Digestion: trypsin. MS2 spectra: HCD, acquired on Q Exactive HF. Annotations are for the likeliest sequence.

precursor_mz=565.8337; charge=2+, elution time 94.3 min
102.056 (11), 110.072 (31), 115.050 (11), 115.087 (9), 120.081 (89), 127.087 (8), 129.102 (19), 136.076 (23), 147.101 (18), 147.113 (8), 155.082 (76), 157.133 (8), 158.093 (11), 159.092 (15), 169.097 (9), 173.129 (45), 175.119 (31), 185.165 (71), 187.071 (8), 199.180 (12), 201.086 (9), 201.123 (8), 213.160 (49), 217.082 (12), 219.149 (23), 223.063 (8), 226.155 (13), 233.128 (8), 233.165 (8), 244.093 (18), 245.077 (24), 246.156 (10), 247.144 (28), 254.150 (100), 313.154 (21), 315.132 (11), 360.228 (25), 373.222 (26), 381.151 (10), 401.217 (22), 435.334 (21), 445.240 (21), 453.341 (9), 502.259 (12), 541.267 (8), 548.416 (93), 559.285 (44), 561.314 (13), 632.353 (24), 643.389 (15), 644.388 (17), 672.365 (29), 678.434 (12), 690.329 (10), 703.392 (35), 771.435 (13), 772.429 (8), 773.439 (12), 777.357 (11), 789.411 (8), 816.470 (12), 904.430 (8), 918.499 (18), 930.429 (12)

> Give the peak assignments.
* 120.081 = Imm-F
* 129.102 = y1-H2O
* 147.113 = y1
* 185.165 = a2
* 213.160 = b2
* 360.228 = b3
* 445.240 = y5
* 502.259 = y6
* 541.267 = y7-H2O
* 559.285 = y7
* 672.365 = y8
* 771.435 = y9
* 918.499 = y10

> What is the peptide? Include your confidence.
IVFVLGGPGSGK
P(correct): 0.99
Could also be: n/a